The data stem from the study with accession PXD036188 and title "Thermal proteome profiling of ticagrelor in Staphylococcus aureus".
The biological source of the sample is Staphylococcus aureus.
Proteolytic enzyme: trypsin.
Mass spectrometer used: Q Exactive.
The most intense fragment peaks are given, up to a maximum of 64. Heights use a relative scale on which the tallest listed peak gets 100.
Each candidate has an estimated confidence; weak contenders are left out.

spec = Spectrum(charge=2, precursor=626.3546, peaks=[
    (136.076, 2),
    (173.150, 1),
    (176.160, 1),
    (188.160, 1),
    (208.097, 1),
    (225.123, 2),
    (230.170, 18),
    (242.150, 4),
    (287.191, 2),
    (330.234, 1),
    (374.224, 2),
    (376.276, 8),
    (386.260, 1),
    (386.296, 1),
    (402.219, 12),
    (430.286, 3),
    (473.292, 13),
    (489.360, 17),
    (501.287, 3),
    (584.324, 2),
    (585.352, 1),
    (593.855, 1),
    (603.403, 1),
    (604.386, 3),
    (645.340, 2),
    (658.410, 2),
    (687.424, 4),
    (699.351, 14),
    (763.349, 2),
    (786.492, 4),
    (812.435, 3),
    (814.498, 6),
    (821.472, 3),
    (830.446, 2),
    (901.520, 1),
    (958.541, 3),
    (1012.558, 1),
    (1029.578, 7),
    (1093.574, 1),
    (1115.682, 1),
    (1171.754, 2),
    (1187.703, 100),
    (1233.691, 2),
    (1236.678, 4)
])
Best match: [TMT6plex]-GDVM[Oxidation]DLK[TMT6plex]
Conf.: almost certain
Not ruled out: nothing close
Formula: C48[13C]8H96N10[15N]2O17S
Error: +0.0 ppm
Explained intensity: 41%
Cleavages seen: 6 of 6
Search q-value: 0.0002
Protein: L-lactate dehydrogenase 1 (ldh1, P65255)
Protein positions: 46-52
Organism: Staphylococcus aureus
Neutral mass: 1250.695 Da
Explained peaks: 230.170 (tag ion), 489.360 (y2), 699.351 (b5-CH4SO), 473.292 (a3), 402.219 (b2), 376.276 (y1), 786.492 (y5-CH4SO), 687.424 (y4-CH4SO), 501.287 (b3), 604.386 (y3), 812.435 (b6-CH4SO), 763.349 (b5), 374.224 (a2), 584.324 (b4-CH4SO), 287.191 (b1), 901.520 (y6-CH4SO)